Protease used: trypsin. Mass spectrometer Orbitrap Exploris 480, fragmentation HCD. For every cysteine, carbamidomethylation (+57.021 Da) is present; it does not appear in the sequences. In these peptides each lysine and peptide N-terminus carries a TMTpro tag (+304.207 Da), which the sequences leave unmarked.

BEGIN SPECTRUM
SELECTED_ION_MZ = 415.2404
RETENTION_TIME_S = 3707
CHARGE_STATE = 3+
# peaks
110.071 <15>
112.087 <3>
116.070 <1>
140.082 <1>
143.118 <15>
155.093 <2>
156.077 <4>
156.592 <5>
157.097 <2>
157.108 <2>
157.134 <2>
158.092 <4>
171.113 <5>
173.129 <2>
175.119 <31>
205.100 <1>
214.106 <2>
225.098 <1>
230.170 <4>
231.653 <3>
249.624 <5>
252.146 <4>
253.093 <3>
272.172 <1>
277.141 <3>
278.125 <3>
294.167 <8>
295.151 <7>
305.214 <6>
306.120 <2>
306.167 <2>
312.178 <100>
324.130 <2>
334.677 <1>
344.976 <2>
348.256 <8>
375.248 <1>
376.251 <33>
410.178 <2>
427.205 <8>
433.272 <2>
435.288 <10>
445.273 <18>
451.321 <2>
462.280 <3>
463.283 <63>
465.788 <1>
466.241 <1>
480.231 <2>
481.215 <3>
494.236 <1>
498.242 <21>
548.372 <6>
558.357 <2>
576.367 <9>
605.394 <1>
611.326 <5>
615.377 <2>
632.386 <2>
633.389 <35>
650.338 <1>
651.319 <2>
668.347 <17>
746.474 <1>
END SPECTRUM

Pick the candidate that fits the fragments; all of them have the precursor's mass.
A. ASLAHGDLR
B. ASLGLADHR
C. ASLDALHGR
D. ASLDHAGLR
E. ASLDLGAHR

ASLGLADHR, candidate B.

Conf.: 99%
Annotated peaks:
mz,ion
175.119,y1
312.178,y2
156.592,y2++
427.205,y3
214.106,y3++
498.242,y4
249.624,y4++
611.326,y5
306.167,y5++
668.347,y6
334.677,y6++
376.251,b1
463.283,b2
576.367,b3
633.389,b4
746.474,b5
157.108,y1-H2O
158.092,y1-NH3
294.167,y2-H2O
295.151,y2-NH3
410.178,y3-NH3
205.100,y3-H2O++
480.231,y4-H2O
481.215,y4-NH3
650.338,y6-H2O
651.319,y6-NH3
445.273,b2-H2O
558.357,b3-H2O
615.377,b4-H2O
348.256,a1
435.288,a2
548.372,a3
605.394,a4
143.118,int LG-CO
171.113,int LG
225.098,int DH-CO
253.093,int DH
324.130,int ADH
110.071,immonium H
112.087,immonium R-NH3
305.214,cleaved tag